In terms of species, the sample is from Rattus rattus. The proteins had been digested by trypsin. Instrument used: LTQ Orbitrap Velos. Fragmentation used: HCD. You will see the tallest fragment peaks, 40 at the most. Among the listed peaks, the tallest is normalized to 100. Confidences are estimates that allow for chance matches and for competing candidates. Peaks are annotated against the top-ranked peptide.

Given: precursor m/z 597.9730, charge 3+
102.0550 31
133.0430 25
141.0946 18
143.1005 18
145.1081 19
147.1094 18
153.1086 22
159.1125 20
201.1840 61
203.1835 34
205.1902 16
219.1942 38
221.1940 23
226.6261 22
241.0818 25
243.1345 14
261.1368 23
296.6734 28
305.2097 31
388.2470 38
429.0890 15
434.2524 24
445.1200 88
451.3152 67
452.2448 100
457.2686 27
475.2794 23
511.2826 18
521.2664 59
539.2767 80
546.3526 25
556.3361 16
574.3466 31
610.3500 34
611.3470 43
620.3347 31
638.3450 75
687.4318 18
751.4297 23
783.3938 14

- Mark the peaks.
  y1 451.3152, y2 611.3470, y4 783.3938, b1 452.2448, b2 539.2767, b3 638.3450, b4 751.4297, b2-CH4SO 475.2794, b2-H2O 521.2664, b3-CH4SO 574.3466, b3-H2O 620.3347, b4-CH4SO 687.4318, a2 511.2826, a3 610.3500, internal-IE 243.1345, E immonium 102.0550, C(cam) immonium 133.0430, whole tag 305.2097

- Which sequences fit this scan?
  (itraq8)-M(ox)SVIEEGDC(cam)K(itraq8) (confidence 99%)